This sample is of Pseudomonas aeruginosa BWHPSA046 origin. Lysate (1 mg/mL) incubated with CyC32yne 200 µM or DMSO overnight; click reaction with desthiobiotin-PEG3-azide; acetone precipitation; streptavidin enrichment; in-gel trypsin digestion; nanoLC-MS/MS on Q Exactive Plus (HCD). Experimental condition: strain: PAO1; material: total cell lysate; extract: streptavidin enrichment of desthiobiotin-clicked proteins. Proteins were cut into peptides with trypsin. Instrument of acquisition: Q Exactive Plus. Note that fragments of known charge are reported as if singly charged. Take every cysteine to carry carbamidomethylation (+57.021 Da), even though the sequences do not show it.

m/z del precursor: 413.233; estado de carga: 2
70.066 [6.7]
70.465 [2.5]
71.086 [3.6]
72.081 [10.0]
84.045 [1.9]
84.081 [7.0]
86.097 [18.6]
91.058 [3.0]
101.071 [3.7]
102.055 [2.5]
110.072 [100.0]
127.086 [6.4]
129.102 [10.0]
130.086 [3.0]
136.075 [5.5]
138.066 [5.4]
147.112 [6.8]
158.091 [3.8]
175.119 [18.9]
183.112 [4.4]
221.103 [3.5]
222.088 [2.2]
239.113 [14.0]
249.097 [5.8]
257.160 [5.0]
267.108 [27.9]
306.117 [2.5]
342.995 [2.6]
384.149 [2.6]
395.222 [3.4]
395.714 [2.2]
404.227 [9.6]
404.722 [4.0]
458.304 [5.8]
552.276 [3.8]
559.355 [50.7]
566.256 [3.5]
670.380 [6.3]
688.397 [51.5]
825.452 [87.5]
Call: HETAIVR
P(correct): 99%
Elemental formula: C35H60N12O11
Cleavages seen: 5 of 6
From protein: Inosine-5'-monophosphate dehydrogenase (guaB, A0A069Q6I8)
Species: Pseudomonas aeruginosa
Neutral mass: 824.451 Da
Order not shown by the fragments: A4-I5
Interpreted peaks:
72.081 → immonium V
84.045 → immonium E-H2O
86.097 → immonium L/I
102.055 → immonium E
110.072 → immonium H
158.091 → y1-NH3
175.119 → y1
239.113 → a2
249.097 → b2-H2O
257.160 → y2-NH3
267.108 → b2
404.227 → parent-H2O^2
404.722 → parent-NH3^2
458.304 → y4
552.276 → b5
559.355 → y5
670.380 → y6-H2O
688.397 → y6
825.452 → parent